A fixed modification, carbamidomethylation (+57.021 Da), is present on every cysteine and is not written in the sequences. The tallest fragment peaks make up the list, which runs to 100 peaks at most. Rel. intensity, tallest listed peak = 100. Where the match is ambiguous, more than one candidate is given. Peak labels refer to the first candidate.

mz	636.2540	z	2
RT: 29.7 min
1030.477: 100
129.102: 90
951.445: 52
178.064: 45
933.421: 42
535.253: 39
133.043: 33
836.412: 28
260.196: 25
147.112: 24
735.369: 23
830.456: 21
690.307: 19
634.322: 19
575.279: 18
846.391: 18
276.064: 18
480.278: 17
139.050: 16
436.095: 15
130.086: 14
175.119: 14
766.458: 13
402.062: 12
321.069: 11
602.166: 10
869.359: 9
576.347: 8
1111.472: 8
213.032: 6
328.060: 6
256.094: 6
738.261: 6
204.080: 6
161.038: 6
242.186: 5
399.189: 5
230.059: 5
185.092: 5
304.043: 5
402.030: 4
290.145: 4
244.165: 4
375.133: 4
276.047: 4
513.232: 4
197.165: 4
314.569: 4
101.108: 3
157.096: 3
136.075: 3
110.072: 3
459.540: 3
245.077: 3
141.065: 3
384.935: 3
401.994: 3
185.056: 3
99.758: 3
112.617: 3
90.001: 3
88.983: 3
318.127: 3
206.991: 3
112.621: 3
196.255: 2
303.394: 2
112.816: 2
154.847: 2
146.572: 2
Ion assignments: 147.112 y1; 260.196 y2; 535.253 y4; 634.322 y5; 735.369 y6; 836.412 y7; 951.445 y8; 1111.472 y9; 321.069 b2; 436.095 b3; 129.102 y1-H2O; 130.086 y1-NH3; 242.186 y2-H2O; 133.043 a1; 318.127 int DTT; 375.133 int VCD; 101.108 imm(K)
Interpretation: CCDTTVCDLK (99%)
Modified residues: only the fixed ones | Molecular formula: C48H82N14O20S3 | Calculated mass: 1270.4992 Da | Mass error: -4.5 ppm | Share of listed intensity explained: 43% | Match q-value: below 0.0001 | Taxon: Schistosoma mansoni | Measured neutral mass: 1270.493 Da | Residues whose order the peaks leave open: C7-D8

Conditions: The sample comes from Schistosoma mansoni. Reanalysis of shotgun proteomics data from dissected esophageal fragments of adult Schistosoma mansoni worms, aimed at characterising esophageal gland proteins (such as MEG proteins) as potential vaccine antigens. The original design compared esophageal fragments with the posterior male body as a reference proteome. Conditions of this sample: material: esophageal fragment of adult worm; time: adult, 45 days after mouse infection. Peptides were generated by digestion with trypsin. Instrument = Q Exactive HF.